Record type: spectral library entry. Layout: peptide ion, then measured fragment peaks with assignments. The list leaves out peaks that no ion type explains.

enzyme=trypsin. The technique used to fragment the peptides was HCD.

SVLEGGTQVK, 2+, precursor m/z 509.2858
72.082 : 22 [immonium V]
74.061 : 5 [immonium T]
84.045 : 4 [immonium E-H2O]
84.081 : 10 [immonium K-NH3]
86.097 : 100 [immonium L/I]
101.072 : 4 [immonium Q]
102.056 : 6 [immonium E]
129.102 : 17 [y1-H2O]
130.086 : 7 [y1-NH3]
147.113 : 23 [y1]
159.113 : 100 [a2]
187.108 : 43 [b2]
215.139 : 19 [int LE-CO]
228.173 : 4 [y2-H2O]
243.134 : 16 [int LE]
246.182 : 19 [y2]
300.192 : 6 [b3]
344.156 : 4 [int GGTQ]
532.310 : 3 [y5]
589.330 : 36 [y6]
700.364 : 5 [y7-H2O]
718.372 : 24 [y7]
831.458 : 24 [y8]
Assignment confidence: confident

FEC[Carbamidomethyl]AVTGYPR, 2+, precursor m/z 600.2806
84.045 : 15 [immonium E-H2O]
102.055 : 21 [immonium E]
120.081 : 100 [immonium F]
133.043 : 28 [immonium C(cam)]
136.076 : 17 [immonium Y]
175.120 : 12 [y1]
249.123 : 53 [a2]
255.146 : 21 [y2-NH3]
272.172 : 15 [y2]
277.118 : 25 [b2]
331.143 : 6 [int C[Carbamidomethyl]AV]
437.150 : 11 [b3]
492.258 : 19 [y4]
593.304 : 50 [y5]
692.373 : 31 [y6]
763.412 : 26 [y7]
923.441 : 39 [y8]
Assignment confidence: confident

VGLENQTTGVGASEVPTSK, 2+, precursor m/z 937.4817
129.103 : 7 [a2]
147.113 : 5 [y1]
234.145 : 13 [y2]
243.109 : 5 [int NQ]
270.182 : 9 [b3]
414.236 : 13 [y4-H2O]
432.246 : 100 [y4]
531.316 : 9 [y5]
624.302 : 17 [b6-NH3]
747.393 : 9 [y7]
875.451 : 31 [y9]
1031.532 : 14 [y11]
1132.582 : 15 [y12]
1233.629 : 18 [y13]
Assignment confidence: confident